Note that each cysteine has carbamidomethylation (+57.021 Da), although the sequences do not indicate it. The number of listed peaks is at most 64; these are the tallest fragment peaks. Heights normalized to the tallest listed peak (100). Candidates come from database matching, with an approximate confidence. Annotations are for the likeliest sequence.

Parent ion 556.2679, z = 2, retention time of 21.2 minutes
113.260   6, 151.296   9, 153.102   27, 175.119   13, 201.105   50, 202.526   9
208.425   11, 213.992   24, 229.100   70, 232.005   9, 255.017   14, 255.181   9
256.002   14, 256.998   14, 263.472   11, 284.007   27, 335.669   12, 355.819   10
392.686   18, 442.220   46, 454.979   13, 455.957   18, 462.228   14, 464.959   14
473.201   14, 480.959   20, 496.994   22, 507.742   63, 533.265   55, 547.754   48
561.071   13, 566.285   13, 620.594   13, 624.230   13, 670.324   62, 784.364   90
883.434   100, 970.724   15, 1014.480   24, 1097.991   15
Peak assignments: 175.119 [y1+], 462.228 [y4+], 533.265 [y5+], 670.324 [y6+], 335.669 [y6++], 784.364 [y7+], 392.686 [y7++], 883.434 [y8+], 1014.480 [y9+], 507.742 [y9++], 229.100 [b2+], 201.105 [a2+], 547.754 [precursor-NH3++]
Proposed peptide: PMVNHAEASR
Estimated confidence: 99%
Lower-ranked matches: -
Precursor error: -2.5 ppm; Intensity explained: 59%; Bonds covered: 7 of 9; Protein's organism: Homo sapiens

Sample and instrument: Organism(s): Homo sapiens. The proteins underwent trypsin digestion. How were the ions fragmented? By HCD.